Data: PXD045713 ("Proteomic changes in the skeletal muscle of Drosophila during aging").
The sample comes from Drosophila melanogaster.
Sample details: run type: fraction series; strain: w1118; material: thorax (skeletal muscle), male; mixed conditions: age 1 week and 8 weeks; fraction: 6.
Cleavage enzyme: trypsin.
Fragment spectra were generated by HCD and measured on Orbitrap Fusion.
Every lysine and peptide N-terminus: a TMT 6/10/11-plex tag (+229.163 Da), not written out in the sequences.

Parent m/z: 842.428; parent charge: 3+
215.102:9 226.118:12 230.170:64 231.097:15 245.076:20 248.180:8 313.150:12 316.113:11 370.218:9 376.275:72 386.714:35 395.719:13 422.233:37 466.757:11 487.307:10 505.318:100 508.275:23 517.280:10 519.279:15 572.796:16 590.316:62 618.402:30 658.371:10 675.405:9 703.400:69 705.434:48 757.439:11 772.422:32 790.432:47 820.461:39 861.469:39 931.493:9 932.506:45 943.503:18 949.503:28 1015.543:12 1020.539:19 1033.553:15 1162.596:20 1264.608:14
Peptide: MGTAISAATEVDEAEDSIEK
Confidence: 0.99
Formula: C100[13C]8H179N23[15N]2O41S
Monoisotopic mass: 2524.2620 Da
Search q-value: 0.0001
Taxon: Drosophila melanogaster
Order taken from the database: M1-T3, D12-E13
Marked peaks:
505.32 y2
376.28 y1
703.40 b5
230.17 cleaved tag
590.32 b4
705.43 y4
790.43 b6
932.51 b8
820.46 y5
861.47 b7
772.42 b6-H2O
618.40 y3
949.50 y6
1162.60 b10
245.08 int(DE)
1020.54 y7
231.10 int(TE)
519.28 b3
1033.55 b9
1264.61 y9
1015.54 b9-H2O
316.11 int(DEA)
487.31 y2-H2O
215.10 int(VD)
675.41 a5
931.49 y6-H2O